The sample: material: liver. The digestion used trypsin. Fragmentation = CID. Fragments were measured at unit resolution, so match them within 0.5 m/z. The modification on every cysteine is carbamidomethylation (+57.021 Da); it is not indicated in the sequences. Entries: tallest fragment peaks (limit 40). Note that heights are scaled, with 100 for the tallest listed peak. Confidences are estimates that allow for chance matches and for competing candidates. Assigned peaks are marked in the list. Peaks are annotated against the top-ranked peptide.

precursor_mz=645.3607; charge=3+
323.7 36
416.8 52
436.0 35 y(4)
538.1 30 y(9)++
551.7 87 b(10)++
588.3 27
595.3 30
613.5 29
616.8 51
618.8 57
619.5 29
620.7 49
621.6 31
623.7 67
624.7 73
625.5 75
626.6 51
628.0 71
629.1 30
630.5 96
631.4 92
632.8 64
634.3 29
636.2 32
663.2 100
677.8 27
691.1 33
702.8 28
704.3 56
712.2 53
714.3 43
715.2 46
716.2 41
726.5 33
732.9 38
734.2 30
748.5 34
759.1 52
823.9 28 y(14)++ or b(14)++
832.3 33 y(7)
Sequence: SSLFRVLGELWPLFGGR (0.90)
Modifications: none
Error: +1.5 ppm
Share of listed intensity explained: 11%
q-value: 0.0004
Neutral mass: 1933.060 Da
Residues whose order the peaks leave open: S1-G8, E9-L10, W11-L13, F14-R17